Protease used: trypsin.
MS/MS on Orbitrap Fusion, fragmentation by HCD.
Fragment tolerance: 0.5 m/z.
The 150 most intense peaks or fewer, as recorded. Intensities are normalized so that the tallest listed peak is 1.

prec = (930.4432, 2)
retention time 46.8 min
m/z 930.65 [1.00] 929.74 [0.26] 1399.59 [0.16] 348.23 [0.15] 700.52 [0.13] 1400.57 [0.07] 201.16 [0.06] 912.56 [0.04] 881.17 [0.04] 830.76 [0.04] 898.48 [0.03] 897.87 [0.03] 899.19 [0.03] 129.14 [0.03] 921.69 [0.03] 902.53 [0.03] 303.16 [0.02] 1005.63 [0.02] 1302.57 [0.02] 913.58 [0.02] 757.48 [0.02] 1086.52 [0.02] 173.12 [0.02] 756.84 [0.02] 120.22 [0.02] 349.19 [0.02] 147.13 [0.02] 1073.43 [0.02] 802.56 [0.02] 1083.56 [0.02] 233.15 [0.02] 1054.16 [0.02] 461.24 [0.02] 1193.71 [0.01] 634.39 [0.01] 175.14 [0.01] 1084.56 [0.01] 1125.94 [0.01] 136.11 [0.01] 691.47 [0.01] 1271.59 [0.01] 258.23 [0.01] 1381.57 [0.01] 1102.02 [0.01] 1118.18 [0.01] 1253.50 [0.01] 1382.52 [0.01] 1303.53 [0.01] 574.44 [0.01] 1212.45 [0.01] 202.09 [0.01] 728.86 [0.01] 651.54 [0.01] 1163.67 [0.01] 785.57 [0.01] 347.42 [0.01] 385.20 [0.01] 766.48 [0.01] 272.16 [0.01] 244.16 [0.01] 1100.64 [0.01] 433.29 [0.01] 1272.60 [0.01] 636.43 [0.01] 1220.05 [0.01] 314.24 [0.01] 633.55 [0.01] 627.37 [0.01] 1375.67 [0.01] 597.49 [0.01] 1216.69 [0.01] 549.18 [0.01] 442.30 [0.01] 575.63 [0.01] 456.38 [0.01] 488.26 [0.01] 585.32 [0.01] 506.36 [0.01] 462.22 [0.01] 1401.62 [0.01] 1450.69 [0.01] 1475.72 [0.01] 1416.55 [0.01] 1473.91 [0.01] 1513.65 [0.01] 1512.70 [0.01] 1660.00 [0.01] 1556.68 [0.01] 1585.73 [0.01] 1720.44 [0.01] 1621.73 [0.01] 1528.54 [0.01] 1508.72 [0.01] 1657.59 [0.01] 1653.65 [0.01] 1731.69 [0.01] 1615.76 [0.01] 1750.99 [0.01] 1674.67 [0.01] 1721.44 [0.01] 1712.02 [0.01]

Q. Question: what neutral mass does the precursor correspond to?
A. (m/z − 1.00728) × 2 = 1858.872 Da.

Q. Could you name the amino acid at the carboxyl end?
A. Lysine, K.

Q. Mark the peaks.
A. 147.13 is y1 | 634.39 is y5 | 912.56 is y7 | 1086.52 is y9 | 1302.57 is y11 | 1399.59 is y12 | 700.52 is y12^2+ | 756.84 is y13^2+ | 830.76 is y14^2+ | 201.16 is b2 | 348.23 is b3 | 129.14 is y1-18 | 258.23 is y2-18 | 1381.57 is y12-18 | 691.47 is y12-18^2+ | 627.37 is b6-18 | 173.12 is a2 | 433.29 is a4 | 1083.56 is a10 | 921.69 is precursor-18^2+ | 120.22 is imm(F) | 136.11 is imm(Y) | 913.58 is y7 M+1 | 1303.53 is y11 M+1 | 1382.52 is y12-18 M+1 | 1400.57 is y12 M+1

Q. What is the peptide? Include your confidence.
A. SLFIPSESSYDRCVEK
Certainty: 99%